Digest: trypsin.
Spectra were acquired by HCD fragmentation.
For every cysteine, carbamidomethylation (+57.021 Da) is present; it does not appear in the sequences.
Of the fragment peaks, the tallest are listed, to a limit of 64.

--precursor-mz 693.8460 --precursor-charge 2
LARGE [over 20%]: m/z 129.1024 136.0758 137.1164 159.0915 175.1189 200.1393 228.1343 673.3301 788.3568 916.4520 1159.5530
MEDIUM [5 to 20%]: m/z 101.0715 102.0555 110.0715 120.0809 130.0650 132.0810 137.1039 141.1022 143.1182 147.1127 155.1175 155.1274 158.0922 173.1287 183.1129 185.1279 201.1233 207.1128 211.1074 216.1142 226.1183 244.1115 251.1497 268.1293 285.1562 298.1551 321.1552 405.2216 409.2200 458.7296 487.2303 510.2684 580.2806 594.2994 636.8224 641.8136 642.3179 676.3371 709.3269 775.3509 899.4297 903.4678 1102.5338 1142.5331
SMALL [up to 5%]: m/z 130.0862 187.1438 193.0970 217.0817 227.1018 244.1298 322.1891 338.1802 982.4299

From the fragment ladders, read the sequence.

Taking the precursor at m/z 693.8460 with its charge of 2+, we get a neutral mass of 1385.677 Da.

Here is the y series, read from the C-terminus and starting from water plus a proton (19.018):
y1 175.1189: +156.1011 = R
y2 338.1802: +163.0613 = Y
y3 409.2200: +71.0398 = A
y4 510.2684: +101.0484 = T
y5 673.3301: +163.0617 = Y
y6 788.3568: +115.0267 = D
y7 916.4520: +128.0952 = K
y8 1102.5338: +186.0818 = W
y9 1159.5530: +57.0192 = G
Delta (MH+ - last y): 227.13 = a gap consistent with A + R, or L/I + N, or Q + V

Reading from the N-terminal end, the b series starts at a proton (1.007):
b2 228.1343: +227.1270 = a gap consistent with A + R, or L/I + N, or Q + V
b3 285.1562: +57.0219 = G

That gives [gap 227.1270]GWKDYTAYR; these steps do not settle the rest.

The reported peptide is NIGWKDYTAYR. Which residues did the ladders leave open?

227.1270 Da is NI, whose residues add up to 227.127.
The peptide's calculated mass is 1385.673 Da.

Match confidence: 0.99
Peak labels:
200.1393  a(2)+
788.3568  y(6)+
1159.5530  y(9)+
916.4520  y(7)+
673.3301  y(5)+
228.1343  b(2)+
136.0758  imm. Y
159.0915  imm. W
175.1189  y(1)+
285.1562  b(3)+
1102.5338  y(8)+
580.2806  y(9)++
510.2684  y(4)+
458.7296  y(7)++
211.1074  b(2)-NH3+
268.1293  b(3)-NH3+
409.2200  y(3)+
487.2303  internal GWKD
158.0922  y(1)-NH3+
321.1552  y(2)-NH3+
1142.5331  y(9)-NH3+
636.8224  y(10)++
899.4297  y(7)-NH3+
338.1802  y(2)+
244.1298  internal KD